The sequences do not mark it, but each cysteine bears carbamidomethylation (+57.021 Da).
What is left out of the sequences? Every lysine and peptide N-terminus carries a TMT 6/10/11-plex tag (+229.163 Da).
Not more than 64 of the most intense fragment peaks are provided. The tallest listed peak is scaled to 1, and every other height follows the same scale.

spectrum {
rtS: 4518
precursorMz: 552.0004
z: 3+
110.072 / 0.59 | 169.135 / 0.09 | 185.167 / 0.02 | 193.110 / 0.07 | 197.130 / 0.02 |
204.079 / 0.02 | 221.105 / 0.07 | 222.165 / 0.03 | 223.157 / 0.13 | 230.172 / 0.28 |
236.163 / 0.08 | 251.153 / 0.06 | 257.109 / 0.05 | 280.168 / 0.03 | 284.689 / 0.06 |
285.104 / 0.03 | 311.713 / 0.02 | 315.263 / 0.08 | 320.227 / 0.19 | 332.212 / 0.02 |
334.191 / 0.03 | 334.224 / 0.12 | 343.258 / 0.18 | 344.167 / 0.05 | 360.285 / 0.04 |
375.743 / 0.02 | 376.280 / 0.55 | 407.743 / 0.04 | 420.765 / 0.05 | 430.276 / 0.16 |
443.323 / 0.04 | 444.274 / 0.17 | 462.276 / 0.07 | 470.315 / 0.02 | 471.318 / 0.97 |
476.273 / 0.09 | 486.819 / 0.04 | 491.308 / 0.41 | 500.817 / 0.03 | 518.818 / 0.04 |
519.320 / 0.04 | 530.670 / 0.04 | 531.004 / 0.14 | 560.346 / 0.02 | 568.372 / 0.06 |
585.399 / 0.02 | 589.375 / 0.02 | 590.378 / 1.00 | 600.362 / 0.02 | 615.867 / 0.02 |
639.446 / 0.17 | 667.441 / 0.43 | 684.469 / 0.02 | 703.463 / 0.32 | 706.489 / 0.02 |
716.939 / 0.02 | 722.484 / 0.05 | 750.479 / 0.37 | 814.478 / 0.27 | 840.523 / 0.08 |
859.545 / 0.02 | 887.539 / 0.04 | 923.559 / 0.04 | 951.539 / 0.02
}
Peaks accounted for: y1 +K 376.28; y2 +D 491.31; y3 +V 590.38; y4 +I 703.46; y5 +H 840.52; y5(2+) 420.77; b1 +I 343.26; b2 +Q 471.32; b3 +P 568.37; b4 +V 667.44; b5 +M[Oxidation] 814.48; b6 +H 951.54; b6(2+) 476.27; y6-CH4SO 923.56; b5-CH4SO 750.48; b6-CH4SO 887.54; a1 315.26; a2 443.32; a4 639.45; prec-CH4SO(3+) 530.67; internal PV-CO 169.14; internal PV 197.13; internal HI-CO 223.16; internal HI 251.15; internal M[Oxidation]H-CO 257.11; internal M[Oxidation]H 285.10; internal PVM[Oxidation] 344.17; immonium H 110.07; cleaved tag 230.17
Rank 1: IQPVM[Oxidation]HIVDK, probability 99%
Calculated monoisotopic mass: 1652.9689 Da; Precursor error: +6.3 ppm; Matched intensity: 79%; Species: Desulfitobacterium hafniense

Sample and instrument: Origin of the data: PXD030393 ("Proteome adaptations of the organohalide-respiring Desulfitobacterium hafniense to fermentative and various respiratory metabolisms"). organism=Desulfitobacterium hafniense DCB-2. The sample: strain: DCB-2; material: cells; extract: OFF-Gel peptide fraction; fraction: 09. Proteolytic enzyme: trypsin. MS2 spectra: HCD, acquired on Orbitrap Fusion Lumos.